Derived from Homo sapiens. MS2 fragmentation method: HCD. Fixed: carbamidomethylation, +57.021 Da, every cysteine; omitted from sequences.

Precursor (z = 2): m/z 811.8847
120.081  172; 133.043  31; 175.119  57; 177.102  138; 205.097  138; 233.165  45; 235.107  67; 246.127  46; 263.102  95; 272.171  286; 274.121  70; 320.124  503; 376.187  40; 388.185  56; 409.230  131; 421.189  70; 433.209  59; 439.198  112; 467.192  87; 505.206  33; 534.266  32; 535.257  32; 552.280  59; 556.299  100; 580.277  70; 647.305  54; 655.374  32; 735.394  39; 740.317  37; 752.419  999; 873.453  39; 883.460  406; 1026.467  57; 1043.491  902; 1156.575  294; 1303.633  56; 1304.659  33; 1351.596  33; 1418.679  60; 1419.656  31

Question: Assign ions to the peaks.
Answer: y1 +R 175.12 | y2 +P 272.17 | y3 +H 409.23 | y4 +F 556.30 | y6 +PV 752.42 | y7 +M 883.46 | y8 +C 1043.49 | y9 +L 1156.58 | y10 +F 1303.63 | y11 +D 1418.68 | b2 +GF 205.10 | b3 +D 320.12 | b4 +F 467.19 | b5 +L 580.28 | b11 1351.60 | y6-NH3 735.39 | y8-NH3 1026.47 | a2 177.10 | a4 439.20 | a5 552.28 | internal FD-CO 235.11 | internal LC-CO 246.13 | internal FD 263.10 | internal LC 274.12 | internal DFL 376.19 | internal FLC 421.19 | imm F 120.08 | imm C(cam) 133.04

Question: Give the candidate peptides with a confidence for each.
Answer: GFDFLCMPVFHPR [99%]